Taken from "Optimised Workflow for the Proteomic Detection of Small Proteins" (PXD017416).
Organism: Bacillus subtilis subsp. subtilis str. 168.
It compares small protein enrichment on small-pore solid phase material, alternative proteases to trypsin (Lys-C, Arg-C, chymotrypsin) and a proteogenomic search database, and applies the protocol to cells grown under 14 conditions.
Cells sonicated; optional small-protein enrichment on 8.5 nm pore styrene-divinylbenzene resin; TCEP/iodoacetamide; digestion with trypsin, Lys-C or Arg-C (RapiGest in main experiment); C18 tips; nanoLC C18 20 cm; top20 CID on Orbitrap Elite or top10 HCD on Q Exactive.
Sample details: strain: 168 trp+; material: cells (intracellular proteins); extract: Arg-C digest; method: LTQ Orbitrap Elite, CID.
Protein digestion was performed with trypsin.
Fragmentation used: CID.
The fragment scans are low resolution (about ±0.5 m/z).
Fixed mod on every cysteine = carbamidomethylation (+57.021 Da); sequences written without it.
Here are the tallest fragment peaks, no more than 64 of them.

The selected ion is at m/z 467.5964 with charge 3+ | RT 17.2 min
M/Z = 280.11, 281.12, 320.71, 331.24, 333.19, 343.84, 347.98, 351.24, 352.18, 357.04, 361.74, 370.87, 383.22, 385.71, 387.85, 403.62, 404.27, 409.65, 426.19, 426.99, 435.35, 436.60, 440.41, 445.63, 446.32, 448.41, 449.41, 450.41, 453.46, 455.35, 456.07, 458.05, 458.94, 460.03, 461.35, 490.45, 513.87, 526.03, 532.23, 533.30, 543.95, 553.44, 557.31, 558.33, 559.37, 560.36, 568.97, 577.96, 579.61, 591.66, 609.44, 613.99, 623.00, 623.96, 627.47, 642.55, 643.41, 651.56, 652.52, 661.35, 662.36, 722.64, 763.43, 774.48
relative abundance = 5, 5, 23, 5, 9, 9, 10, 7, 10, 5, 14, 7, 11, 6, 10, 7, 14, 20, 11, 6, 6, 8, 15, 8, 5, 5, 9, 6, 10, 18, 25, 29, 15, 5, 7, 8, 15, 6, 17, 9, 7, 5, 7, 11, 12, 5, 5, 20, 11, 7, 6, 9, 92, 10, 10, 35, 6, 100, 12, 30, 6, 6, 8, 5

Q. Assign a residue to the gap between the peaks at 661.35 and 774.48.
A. Spacing 113.13 -> leucine or isoleucine (L/I), residue mass 113.08.

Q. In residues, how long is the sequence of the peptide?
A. It contains 14 residues.

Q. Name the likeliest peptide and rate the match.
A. VGSAKIAIEQAGEK
Estimated probability: 0.99

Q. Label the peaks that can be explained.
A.
  333.19 y3
  370.87 b8^2
  387.85 y7^2
  404.27 y4
  426.19 b5-17 or b9-18^2
  435.35 b9^2
  532.23 y5
  543.95 y10^2
  579.61 y11^2
  623.00 y12^2
  627.47 b7
  642.55 y13-18^2
  651.56 y13^2
  661.35 y6
  662.36 y6 iso1
  774.48 y7

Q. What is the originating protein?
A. Bifunctional purine biosynthesis protein PurH (purH, P12048), residues 437 to 450.

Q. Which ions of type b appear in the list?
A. b7, b8 and b9.